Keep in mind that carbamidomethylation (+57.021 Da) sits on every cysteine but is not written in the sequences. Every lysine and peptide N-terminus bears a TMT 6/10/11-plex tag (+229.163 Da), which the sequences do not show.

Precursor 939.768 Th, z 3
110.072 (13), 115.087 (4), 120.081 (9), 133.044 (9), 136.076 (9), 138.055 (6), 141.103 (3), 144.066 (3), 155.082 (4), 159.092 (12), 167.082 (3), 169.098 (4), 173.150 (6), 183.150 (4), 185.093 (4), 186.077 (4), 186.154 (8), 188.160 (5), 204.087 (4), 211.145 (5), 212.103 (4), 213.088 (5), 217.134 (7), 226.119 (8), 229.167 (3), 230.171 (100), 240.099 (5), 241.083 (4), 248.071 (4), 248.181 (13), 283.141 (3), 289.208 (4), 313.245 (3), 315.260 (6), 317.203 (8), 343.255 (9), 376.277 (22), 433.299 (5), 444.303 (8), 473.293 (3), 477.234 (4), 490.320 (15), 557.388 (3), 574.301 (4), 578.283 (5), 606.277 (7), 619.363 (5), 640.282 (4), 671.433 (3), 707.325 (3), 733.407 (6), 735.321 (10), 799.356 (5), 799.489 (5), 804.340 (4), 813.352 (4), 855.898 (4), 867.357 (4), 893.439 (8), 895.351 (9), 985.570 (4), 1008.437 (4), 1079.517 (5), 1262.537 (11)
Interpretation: SCEECLRN(+0.98)VSCLWCNENK
Confidence: very high
Mods: deamidation on N8
Formula: C109[13C]8H187N31[15N]2O39S4
Calculated monoisotopic mass: 2816.2756 Da
Intensity explained: 56%
Taxon: Mus musculus
Labelled peaks: whole tag 230.171, y1 376.277, y2 490.320, imm(W) 159.092, b8-NH3 1262.537, b4 735.321, imm(C(cam)) 133.044, b5 895.351, y5 893.439, b1 317.203, b3 606.277, y4 733.407, a3 578.283, y3 619.363, y6 1079.517, b8²⁺ 640.282, b11-H2O²⁺ 804.340, a5 867.357, b2 477.234, b6 1008.437, b11²⁺ 813.352, a1 289.208, a4 707.325, y2-NH3 473.293

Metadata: Origin (species): Mus musculus.